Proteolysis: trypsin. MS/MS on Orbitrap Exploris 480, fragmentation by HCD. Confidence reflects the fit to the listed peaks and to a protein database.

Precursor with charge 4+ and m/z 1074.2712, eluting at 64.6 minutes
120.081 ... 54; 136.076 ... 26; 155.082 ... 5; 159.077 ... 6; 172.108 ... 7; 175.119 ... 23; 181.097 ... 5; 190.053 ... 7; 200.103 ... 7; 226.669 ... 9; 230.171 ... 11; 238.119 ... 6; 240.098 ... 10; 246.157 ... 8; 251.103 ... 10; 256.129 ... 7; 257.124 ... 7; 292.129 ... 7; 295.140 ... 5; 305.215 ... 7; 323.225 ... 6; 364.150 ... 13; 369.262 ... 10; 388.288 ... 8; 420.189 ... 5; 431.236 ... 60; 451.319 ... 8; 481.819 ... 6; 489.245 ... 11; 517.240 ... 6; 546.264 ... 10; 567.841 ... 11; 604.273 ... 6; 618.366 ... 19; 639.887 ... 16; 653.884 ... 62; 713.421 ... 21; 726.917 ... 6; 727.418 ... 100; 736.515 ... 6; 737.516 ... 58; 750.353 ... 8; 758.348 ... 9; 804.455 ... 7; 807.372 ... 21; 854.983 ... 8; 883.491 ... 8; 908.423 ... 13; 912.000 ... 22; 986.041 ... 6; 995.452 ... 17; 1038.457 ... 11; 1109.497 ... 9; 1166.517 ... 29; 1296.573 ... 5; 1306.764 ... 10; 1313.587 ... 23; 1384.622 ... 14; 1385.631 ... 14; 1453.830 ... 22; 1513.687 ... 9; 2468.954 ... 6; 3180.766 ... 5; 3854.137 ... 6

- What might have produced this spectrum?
  [TMTpro]-K[TMTpro]PGAGDTAFPGTGGFSATFDYQQAFGNSTGGFDGQAR
Confidence: confident, 99%

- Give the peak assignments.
  immonium F at 120.081, immonium Y at 136.076, internal PG at 155.082, internal GT at 159.077, internal QA-CO at 172.108, y1 at 175.119, internal QA at 200.103, internal PGT-H2O at 238.119, y2 at 246.157, internal PGT at 256.129, internal QQ at 257.124, internal YQ at 292.129, cleaved tag at 305.215, internal TFD at 364.150, b1^2 at 369.262, internal YQQ at 420.189, y4 at 431.236, b4^2 at 481.819, internal PGTGGF at 517.240, y5 at 546.264, b6^2 at 567.841, b7^2 at 618.366, b8^2 at 653.884, b9^2 at 727.418, b1 at 737.516, y7 at 750.353, b11^2 at 804.455, y8 at 807.372, b12^2 at 854.983, b13^2 at 883.491, y9 at 908.423, b14^2 at 912.000, y10 at 995.452, y11 at 1109.497, y12 at 1166.517, b8 at 1306.764, y13 at 1313.587, y14 at 1384.622, y14 iso1 at 1385.631, b9 at 1453.830

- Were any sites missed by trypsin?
  Zero missed sites.

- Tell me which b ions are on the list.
  b1, b4, b6, b7, b8, b9, b11, b12, b13 and b14.

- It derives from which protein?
  RNA-binding protein 14 (RBM14, Q96PK6), residues 167 to 203.

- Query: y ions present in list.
  y1, y2, y4, y5, y7, y8, y9, y10, y11, y12, y13 and y14.